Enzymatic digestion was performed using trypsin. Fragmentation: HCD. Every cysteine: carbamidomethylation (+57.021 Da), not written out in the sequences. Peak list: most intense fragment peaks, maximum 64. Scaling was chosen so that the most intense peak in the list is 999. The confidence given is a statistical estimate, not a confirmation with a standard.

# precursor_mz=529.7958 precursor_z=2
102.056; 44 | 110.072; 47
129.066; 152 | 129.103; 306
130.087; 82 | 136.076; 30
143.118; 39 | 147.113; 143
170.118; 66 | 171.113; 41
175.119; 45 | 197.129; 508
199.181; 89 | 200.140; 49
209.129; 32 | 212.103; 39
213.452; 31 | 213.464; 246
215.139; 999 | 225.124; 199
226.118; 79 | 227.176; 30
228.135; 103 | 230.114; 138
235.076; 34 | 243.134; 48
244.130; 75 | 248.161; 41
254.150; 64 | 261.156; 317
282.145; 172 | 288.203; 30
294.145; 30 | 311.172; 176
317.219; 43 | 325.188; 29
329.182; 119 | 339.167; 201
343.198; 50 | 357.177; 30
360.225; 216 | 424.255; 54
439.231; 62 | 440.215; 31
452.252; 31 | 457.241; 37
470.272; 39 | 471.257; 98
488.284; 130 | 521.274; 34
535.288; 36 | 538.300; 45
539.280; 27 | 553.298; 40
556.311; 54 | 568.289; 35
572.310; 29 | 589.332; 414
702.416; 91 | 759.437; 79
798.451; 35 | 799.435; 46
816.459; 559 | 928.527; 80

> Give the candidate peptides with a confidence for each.
#1 EIGGLTQVNK (0.99)

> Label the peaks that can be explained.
[(102.056, "a1"), (129.103, "y1-18"), (130.087, "y1-17"), (143.118, "int. IG-28"), (147.113, "y1"), (171.113, "int. IG"), (200.140, "int. QV-28"), (212.103, "int. TQ-18"), (215.139, "a2"), (225.124, "b2-18"), (228.135, "int. QV"), (230.114, "int. TQ"), (243.134, "b2"), (244.130, "y2-17"), (261.156, "y2"), (282.145, "b3-18"), (329.182, "a4"), (339.167, "b4-18"), (343.198, "y3-17"), (357.177, "b4"), (360.225, "y3"), (452.252, "b5-18"), (470.272, "y4-18"), (471.257, "y4-17"), (488.284, "y4"), (553.298, "b6-18"), (572.310, "y5-17"), (589.332, "y5"), (702.416, "y6"), (759.437, "y7"), (799.435, "y8-17"), (816.459, "y8")]